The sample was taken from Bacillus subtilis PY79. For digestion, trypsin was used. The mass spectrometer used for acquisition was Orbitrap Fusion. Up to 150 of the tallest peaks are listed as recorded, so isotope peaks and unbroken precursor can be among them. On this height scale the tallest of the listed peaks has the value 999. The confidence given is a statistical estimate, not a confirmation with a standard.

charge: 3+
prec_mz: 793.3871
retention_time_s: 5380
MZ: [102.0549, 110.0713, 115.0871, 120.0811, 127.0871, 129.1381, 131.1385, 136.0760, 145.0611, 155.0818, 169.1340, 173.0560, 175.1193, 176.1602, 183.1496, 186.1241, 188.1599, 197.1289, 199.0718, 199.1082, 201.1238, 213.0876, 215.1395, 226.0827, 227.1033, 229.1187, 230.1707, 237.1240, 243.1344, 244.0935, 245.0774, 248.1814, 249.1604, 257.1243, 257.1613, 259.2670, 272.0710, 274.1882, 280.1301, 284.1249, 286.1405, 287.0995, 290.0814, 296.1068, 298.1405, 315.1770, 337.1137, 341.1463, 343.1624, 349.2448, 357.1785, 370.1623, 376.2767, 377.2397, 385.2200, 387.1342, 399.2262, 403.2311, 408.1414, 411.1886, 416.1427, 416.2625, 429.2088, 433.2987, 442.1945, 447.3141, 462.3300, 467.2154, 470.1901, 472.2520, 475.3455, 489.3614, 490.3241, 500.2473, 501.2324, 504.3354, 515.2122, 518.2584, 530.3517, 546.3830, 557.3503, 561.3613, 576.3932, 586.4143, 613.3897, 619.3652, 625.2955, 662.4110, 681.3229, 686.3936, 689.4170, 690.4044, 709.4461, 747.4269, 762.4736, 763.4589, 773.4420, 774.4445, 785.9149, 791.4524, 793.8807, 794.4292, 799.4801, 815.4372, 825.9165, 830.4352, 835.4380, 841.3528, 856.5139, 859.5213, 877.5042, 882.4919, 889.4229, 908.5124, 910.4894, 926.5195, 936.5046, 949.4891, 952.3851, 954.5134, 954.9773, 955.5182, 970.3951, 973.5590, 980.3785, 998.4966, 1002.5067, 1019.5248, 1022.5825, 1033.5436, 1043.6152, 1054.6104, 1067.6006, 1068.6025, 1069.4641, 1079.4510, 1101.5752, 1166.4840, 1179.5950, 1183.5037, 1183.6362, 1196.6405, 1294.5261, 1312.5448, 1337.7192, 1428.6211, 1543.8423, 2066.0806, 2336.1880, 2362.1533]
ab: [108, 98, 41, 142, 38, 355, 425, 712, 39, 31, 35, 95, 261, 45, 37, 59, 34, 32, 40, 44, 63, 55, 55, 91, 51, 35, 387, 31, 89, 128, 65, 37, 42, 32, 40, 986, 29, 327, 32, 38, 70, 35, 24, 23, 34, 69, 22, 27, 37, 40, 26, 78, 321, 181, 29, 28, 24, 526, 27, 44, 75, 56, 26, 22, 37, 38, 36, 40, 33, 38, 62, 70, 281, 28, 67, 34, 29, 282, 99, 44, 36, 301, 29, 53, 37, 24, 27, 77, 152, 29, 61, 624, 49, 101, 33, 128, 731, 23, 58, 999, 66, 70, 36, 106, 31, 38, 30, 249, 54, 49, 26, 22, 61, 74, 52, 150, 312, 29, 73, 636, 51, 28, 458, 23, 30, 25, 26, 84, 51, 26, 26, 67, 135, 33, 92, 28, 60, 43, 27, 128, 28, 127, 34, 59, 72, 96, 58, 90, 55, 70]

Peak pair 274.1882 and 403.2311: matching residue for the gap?
Observed difference: 129.0429. Matching residue: glutamate (E). Residue mass: 129.0426.

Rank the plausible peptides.
* [TMT6plex]-FIAETYLENVEC[Carbamidomethyl]YNEVR: confident

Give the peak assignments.
175.1193 y1, 274.1882 y2, 403.2311 y3, 377.2397 b1, 490.3241 b2, 561.3613 b3, 690.4044 b4, 791.4524 b5, 954.5134 b6, 1067.6006 b7, 1196.6405 b8, 257.1613 y2-NH3, 385.2200 y3-H2O, 500.2473 y4-NH3, 952.3851 y7-NH3, 773.4420 b5-H2O, 936.5046 b6-H2O, 349.2448 a1, 462.3300 a2, 662.4110 a4, 763.4589 a5, 926.5195 a6, 201.1238 internal-VE-CO, 215.1395 internal-LE-CO, 226.0827 internal-EN-H2O, 229.1187 internal-VE, 243.1344 internal-LE, 244.0935 internal-EN, 272.0710 internal-EC[Carbamidomethyl]-H2O, 290.0814 internal-EC[Carbamidomethyl], 343.1624 internal-ENV, 357.1785 internal-LEN, 102.0549 immonium E, 120.0811 immonium F, 136.0760 immonium Y, 230.1707 whole tag, 129.1381 reporter ion, 131.1385 reporter ion, 774.4445 b5-H2O isotope, 955.5182 b6 isotope, 1068.6025 b7 isotope

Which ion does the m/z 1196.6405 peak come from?
m/z 1196.6405 is identified as b8, representing the first 8 residues (FIAETYLE), charge 1+.